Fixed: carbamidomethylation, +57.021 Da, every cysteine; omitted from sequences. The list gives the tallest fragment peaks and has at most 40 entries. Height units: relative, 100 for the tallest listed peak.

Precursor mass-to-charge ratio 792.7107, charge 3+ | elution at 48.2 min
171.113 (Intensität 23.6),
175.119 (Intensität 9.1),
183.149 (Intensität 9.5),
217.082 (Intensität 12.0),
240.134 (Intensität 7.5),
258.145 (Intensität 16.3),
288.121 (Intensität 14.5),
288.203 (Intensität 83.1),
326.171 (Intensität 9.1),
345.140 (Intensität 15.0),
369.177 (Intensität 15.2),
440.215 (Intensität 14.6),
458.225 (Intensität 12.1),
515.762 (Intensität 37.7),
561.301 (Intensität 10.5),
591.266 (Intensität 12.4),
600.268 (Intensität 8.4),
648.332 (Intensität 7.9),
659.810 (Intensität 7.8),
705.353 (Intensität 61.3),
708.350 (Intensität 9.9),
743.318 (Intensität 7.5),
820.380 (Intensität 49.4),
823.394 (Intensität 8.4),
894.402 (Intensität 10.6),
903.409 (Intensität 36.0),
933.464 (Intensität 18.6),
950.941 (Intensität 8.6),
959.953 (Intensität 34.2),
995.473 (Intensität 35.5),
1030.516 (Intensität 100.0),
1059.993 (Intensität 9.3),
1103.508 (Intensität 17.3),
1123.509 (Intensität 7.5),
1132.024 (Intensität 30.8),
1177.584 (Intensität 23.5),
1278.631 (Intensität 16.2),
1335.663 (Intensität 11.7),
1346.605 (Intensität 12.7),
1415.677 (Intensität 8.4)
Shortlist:
1. LGSEALCTEHTFPLDGSGTDLR 99%
Modified residues: only the fixed ones; Monoisotopic mass: 2375.1063 Da; Intensity explained: 95%; Backbone bonds with an ion: 18 of 21; Source protein: NADH-ubiquinone oxidoreductase 75 kDa subunit, mitochondrial (PSYICH_LOCUS8781, A0A9P0D0V9); Species: Psylliodes chrysocephalus; Observed mass: 2375.110 Da
Interpreted peaks: y_10 = 1030.516; y_2 = 288.203; y_7 = 705.353; y_8 = 820.380; y_10²⁺ = 515.762; y_16²⁺ = 903.409; y_18²⁺ = 995.473; y_17²⁺ = 959.953; y_21²⁺ = 1132.024; b_2 = 171.113; y_11 = 1177.584; y_9 = 933.464; y_20²⁺ = 1103.508; b_3 = 258.145; y_12 = 1278.631; b_4-H2O = 369.177; internal GSEA = 345.140; b_5-H2O = 440.215; internal SEA = 288.121; b_12 = 1346.605; b_11-H2O²⁺ = 591.266; b_5 = 458.225; internal SE = 217.082; y_16-H2O²⁺ = 894.402; y_5 = 561.301; y_13²⁺ = 708.350; y_19²⁺ = 1059.993; internal PLD = 326.171; y_1 = 175.119; y_17-H2O²⁺ = 950.941; b_11²⁺ = 600.268; y_15²⁺ = 823.394; y_6 = 648.332; y_21-NH3²⁺ = 1123.509; b_3-H2O = 240.134

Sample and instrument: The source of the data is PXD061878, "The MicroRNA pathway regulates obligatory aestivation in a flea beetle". Sample: Psylliodes chrysocephalus. Sample conditions: material: whole body, adult females (pool of 4). The proteins had been digested by trypsin. The instrument in this experiment was Q Exactive; ions were fragmented by HCD.